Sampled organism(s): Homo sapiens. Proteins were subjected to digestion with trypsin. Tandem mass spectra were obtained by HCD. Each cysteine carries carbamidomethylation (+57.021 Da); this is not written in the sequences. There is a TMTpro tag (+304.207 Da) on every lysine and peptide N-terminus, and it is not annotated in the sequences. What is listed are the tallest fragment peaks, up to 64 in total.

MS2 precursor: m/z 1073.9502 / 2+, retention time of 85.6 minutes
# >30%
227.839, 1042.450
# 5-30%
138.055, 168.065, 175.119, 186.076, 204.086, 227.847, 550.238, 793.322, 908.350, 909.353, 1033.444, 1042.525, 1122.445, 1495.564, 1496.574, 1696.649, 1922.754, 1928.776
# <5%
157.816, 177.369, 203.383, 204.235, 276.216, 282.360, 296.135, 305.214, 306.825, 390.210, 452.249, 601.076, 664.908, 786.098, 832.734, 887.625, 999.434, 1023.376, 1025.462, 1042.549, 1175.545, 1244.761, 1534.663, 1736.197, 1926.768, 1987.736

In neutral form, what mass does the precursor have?
The neutral mass is 2145.886 Da, from (m/z − 1.00728) × 2.

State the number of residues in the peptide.
The peptide is 19 residues long.

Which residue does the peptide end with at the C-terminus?
Arginine (R)

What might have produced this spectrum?
M(+15.99)AEGGSGDVDDAGDCSGAR (99%)

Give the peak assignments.
793.322 is y8, 550.238 is y5, 909.353 is y9 M+1, 175.119 is y1, 908.350 is y9, 1122.445 is y11, 1495.564 is y16, 452.249 is b1, 1175.545 is b10-CH4SO, 390.210 is y4, 305.214 is intact tag, 1023.376 is y10

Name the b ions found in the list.
b1.

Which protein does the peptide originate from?
Armadillo repeat-containing X-linked protein 3 (ARMCX3, Q9UH62), residues 38 to 56.

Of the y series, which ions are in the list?
y1, y4, y5, y8, y9, y10, y11 and y16.